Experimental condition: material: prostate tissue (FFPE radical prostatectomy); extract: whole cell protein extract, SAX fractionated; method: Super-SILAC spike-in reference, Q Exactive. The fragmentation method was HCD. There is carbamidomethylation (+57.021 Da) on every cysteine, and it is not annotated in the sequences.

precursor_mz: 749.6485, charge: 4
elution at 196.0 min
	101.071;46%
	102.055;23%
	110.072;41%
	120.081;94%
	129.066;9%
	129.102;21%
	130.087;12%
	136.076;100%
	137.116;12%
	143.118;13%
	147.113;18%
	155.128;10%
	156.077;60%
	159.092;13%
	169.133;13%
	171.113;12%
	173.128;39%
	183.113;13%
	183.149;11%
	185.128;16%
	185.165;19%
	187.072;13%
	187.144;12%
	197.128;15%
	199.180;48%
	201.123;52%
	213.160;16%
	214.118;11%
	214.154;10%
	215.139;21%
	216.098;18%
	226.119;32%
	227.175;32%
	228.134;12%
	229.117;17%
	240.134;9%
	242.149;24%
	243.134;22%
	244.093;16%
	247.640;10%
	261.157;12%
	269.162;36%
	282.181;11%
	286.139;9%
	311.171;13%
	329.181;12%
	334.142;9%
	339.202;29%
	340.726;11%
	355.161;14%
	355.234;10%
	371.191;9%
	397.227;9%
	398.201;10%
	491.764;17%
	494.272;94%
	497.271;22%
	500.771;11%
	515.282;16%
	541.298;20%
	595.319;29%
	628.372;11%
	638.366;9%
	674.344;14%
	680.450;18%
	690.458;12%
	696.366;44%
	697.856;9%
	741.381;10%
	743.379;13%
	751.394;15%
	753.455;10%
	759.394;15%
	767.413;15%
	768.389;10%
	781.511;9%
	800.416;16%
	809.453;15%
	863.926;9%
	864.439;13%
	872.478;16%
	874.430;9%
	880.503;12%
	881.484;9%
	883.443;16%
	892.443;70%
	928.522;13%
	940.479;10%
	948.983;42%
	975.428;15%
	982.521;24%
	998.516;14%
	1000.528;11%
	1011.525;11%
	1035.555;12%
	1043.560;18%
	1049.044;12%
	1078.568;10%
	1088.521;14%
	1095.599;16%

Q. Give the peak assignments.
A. 156.077 -> y1 +H, 269.162 -> y2 +L, 494.272 -> y4 +PQ, 247.640 -> y4(2+), 595.319 -> y5 +T, 696.366 -> y6 +T, 809.453 -> y7 +L, 697.856 -> y12(2+), 863.926 -> y15(2+) +GQF, 892.443 -> y16(2+) +G, 948.983 -> y17(2+) +L, 998.516 -> y18(2+) +V, 1049.044 -> y19(2+) +T, 201.123 -> b2 +LS, 329.181 -> b3 +Q, 515.282 -> b5 +SV, 628.372 -> b6 +I, 800.416 -> b8 +DG, 1000.528 -> b10 +VT, 883.443 -> y16-H2O(2+), 940.479 -> y17-NH3(2+), 183.113 -> b2-H2O, 311.171 -> b3-H2O, 398.201 -> b4-H2O, 497.271 -> b5-H2O, 982.521 -> b10-H2O, 173.128 -> a2, 143.118 -> int(LG-CO), 171.113 -> int(LG), 185.165 -> int(VI-CO), 187.144 -> int(LT-CO), 197.128 -> int(LT-H2O), 199.180 -> int(LL-CO), 213.160 -> int(VI), 214.154 -> int(QL-CO), 215.139 -> int(LT), 216.098 -> int(SQ), 226.119 -> int(PQ), 227.175 -> int(LL), 228.134 -> int(LGG), 229.117 -> int(ID), 242.149 -> int(QL), 286.139 -> int(IDG), 339.202 -> int(PQL), 101.071 -> imm Q, 110.072 -> imm H, 120.081 -> imm F, 136.076 -> imm Y

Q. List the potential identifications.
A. LSQSVIDGVTVLGGQFHDYGLLTTPQLH
Assignment confidence: firm

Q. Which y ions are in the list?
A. y1, y2, y4, y5, y6, y7, y12, y15, y16, y17, y18 and y19.

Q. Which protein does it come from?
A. Phosphoacetylglucosamine mutase (PGM3, O95394), residues 136 to 163.

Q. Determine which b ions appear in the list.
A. b2, b3, b5, b6, b8 and b10.